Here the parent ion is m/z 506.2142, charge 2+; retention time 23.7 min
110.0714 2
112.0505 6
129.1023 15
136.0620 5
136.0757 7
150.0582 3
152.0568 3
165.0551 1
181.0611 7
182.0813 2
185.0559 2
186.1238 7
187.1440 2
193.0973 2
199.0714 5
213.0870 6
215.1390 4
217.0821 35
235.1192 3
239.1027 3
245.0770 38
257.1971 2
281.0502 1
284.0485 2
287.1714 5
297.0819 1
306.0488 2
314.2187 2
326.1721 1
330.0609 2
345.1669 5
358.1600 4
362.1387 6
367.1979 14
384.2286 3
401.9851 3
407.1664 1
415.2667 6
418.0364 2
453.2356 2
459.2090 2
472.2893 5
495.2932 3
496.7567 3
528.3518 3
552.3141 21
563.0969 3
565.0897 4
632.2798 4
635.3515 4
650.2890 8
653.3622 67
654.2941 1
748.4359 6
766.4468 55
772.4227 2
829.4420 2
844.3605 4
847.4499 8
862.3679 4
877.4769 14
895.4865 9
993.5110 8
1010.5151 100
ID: HPQGTEPDM (confidence 0.80); alternatively another sequence or form (confidence 0.20)
Observed mass: 1010.414 Da
Labelled peaks: immonium H 110.0714 | y1 150.0582 | b2 235.1192 | b3-H2O 345.1669 | y3 362.1387 | b6-H2O 632.2798 | b6 650.2890 | b8-H2O 844.3605 | b8 862.3679
Likely also present: DEITGKKGY (2+, m/z 505.76): y1 182.0813 | y2 239.1027 | b2 245.0770 | b3 358.1600 | y3 367.1979 | b4 459.2090 | y4 495.2932 | y5 552.3141 | y6 653.3622 | y7 766.4468 | b7 772.4227 | b8 829.4420 | y8 895.4865

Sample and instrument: Sample source (organism): Homo sapiens. No protease was used to prepare these peptides. The peptides were measured on Orbitrap Ascend.